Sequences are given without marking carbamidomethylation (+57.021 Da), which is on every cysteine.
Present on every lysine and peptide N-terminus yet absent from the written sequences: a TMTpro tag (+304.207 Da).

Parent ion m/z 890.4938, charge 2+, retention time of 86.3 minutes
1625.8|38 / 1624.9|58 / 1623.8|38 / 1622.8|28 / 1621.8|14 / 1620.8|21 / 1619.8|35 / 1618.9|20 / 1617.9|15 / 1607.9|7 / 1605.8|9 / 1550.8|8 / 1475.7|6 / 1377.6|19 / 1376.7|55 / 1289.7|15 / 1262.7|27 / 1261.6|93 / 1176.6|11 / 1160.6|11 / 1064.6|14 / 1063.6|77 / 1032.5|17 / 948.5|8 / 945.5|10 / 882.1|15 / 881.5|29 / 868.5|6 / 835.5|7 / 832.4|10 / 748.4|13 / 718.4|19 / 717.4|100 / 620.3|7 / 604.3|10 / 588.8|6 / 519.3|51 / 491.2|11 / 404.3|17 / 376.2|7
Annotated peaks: 491.2 y_5 | 604.3 y_6 | 717.4 y_7 | 832.4 y_8 | 945.5 y_9 | 1032.5 y_10 | 1160.6 y_11 | 1261.6 y_12 | 1376.7 y_13 | 519.3 b_2 | 620.3 b_3 | 748.4 b_4 | 835.5 b_5 | 948.5 b_6 | 1063.6 b_7 | 1176.6 b_8 | 1289.7 b_9 | 1605.8 b_13 | 376.2 a_1 | 404.3 b_1 or y_4 | 881.5 precursor-H2O++ | 718.4 y_7 iso1 | 1064.6 b_7 iso1 | 1262.7 y_12 iso1 | 1377.6 y_13 iso1
Interpretation: VDTQSLDLLSSAAR - almost certain, 99%
Elemental formula: C69[13C]7H131N19[15N]2O27 | Monoisotopic mass: 1778.9699 Da | Intensity explained: 67% | Observed mass: 1778.973 Da

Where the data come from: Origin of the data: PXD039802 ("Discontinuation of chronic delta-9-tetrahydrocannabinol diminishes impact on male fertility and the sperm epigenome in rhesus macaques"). The origin of the sample is Macaca mulatta. Sample details: run type: fraction series; material: seminal fluid; mixed conditions: pre-THC, moderate THC, heavy THC and post-discontinuation samples plus pooled reference. The digest was prepared with trypsin. Source instrument: Orbitrap Fusion. Fragment m/z values are accurate only to about 0.5.